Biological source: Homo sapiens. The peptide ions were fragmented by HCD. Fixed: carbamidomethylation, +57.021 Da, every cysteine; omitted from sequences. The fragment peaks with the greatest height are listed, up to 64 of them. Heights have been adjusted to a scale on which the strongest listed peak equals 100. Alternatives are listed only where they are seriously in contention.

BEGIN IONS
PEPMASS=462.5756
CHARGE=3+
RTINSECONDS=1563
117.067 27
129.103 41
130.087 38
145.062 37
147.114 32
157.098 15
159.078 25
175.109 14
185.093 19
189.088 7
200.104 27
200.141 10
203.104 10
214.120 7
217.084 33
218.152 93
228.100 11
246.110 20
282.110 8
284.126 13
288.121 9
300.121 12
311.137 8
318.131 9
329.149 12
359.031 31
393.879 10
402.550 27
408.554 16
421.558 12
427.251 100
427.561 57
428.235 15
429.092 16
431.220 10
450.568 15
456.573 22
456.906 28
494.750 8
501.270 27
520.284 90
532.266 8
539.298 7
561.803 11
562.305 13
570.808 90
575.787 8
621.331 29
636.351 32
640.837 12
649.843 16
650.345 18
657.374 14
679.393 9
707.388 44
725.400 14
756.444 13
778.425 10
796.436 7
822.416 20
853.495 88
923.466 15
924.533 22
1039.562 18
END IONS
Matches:
1. SGTTDAPVRPGEAK (confident, 99%)
PTMs: none | Monoisotopic mass: 1384.6947 Da | Intensity explained: 73% | Bond coverage: 11 of 13
Fragment assignments: 117.067 is a2; 129.103 is y1-H2O; 130.087 is y1-NH3; 145.062 is b2; 147.114 is y1; 159.078 is GT internal; 175.109 is TT-CO internal; 185.093 is TT-H2O internal; 189.088 is TD-CO internal; 200.141 is y2-H2O; 203.104 is TT internal; 217.084 is TD internal; 218.152 is y2; 228.100 is b3-H2O; 246.110 is b3; 284.126 is DAP internal; 288.121 is TDA internal; 300.121 is TTD-H2O internal; 318.131 is TTD internal; 329.149 is b4-H2O; 427.251 is y8(2+); 456.573 is precursor-H2O(3+); 456.906 is precursor-H2O(3+) 13C; 501.270 is y5; 520.284 is y10(2+); 561.803 is y11-H2O(2+); 562.305 is y11-H2O(2+) 13C; 570.808 is y11(2+); 575.787 is b12-H2O(2+); 621.331 is y12(2+); 636.351 is PVRPGE internal; 640.837 is y13-H2O(2+); 649.843 is y13(2+); 650.345 is y13(2+) 13C; 657.374 is y6; 756.444 is y7; 853.495 is y8; 924.533 is y9; 1039.562 is y10